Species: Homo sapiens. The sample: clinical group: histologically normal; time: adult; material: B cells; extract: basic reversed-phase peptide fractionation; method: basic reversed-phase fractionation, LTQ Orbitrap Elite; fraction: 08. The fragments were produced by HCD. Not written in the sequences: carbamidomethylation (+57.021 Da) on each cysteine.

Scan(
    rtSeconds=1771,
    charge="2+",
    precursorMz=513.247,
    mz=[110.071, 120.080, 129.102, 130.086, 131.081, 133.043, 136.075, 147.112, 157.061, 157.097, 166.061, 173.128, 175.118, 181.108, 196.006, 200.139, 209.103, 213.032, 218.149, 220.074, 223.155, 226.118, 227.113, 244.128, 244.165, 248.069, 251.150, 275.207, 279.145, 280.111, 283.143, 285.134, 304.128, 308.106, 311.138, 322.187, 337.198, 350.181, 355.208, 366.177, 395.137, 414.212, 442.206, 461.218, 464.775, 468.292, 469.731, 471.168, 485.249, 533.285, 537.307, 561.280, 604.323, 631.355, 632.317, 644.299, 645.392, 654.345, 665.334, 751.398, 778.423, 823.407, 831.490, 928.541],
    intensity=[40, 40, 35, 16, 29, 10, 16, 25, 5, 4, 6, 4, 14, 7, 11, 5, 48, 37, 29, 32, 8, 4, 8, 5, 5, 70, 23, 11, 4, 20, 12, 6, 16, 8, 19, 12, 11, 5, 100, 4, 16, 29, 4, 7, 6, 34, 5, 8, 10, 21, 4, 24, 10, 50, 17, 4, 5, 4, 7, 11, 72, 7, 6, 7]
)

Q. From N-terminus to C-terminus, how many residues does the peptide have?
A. 8 amino acid residues.

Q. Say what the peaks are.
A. {"147.112": "y1 +K", "218.149": "y2 +A", "355.208": "y3 +H", "468.292": "y4 +I", "631.355": "y5 +Y", "778.423": "y6 +F", "469.731": "y7++ +C", "248.069": "b2 +SC", "395.137": "b3 +F", "129.102": "y1-H2O", "130.086": "y1-NH3", "200.139": "y2-H2O", "337.198": "y3-H2O", "461.218": "y7-NH3++", "220.074": "a2", "181.108": "HA-CO internal", "209.103": "HA internal", "223.155": "IH-CO internal", "251.150": "IH internal", "280.111": "CF-CO internal", "283.143": "FY-CO internal", "308.106": "CF internal", "311.138": "FY internal", "322.187": "IHA internal", "414.212": "YIH internal", "471.168": "CFY internal", "485.249": "YIHA internal", "561.280": "FYIH internal", "110.071": "Imm-H", "120.080": "Imm-F", "133.043": "Imm-C(cam)", "136.075": "Imm-Y"}

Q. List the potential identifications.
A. SCFYIHAK, probability 0.99

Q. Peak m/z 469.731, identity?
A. That peak, m/z 469.731, is y7++: the last 7 residues (CFYIHAK), charge 2+.

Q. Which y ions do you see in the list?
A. y1, y2, y3, y4, y5, y6 and y7.

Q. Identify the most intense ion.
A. Assignment for m/z 355.208: y3, i.e. the last 3 residues (HAK), charge 1+.

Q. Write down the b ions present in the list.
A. b2 and b3.